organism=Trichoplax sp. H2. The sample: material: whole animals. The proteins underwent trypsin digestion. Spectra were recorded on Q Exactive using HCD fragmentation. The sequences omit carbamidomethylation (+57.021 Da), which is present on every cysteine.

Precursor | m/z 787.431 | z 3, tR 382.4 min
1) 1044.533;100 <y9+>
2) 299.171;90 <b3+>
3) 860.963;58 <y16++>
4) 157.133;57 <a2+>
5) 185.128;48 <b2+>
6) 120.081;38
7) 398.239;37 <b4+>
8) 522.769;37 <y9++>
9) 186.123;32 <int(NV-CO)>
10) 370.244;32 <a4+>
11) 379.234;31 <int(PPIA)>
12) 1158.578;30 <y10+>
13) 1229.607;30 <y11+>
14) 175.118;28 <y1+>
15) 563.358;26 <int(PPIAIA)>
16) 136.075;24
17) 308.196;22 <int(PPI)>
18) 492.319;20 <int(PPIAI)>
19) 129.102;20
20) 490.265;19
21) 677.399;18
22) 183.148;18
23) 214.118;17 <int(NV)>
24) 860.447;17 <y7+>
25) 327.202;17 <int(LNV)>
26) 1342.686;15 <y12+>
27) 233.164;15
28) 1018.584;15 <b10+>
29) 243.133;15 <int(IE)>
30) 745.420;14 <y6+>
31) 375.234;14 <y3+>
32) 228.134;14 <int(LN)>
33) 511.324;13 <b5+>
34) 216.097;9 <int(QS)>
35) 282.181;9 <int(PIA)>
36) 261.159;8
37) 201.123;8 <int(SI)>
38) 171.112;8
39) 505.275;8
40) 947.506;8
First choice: ALNVIEPPIAIANPSDELQSIR
Conf.: 99%
PTMs: none
Chemical formula: C104H174N28O34
Monoisotopic mass: 2359.2747 Da
Matched intensity: 82%
Bonds covered: 13 of 21
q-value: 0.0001
From protein: peptidylprolyl isomerase (TRIADDRAFT_63767, B3RSG2)
Position in protein: 426-447
Measured neutral mass: 2359.271 Da
Residues the ladder does not order: A1-L2, P7-A10, P14-S15, E17-Q19, S20-I21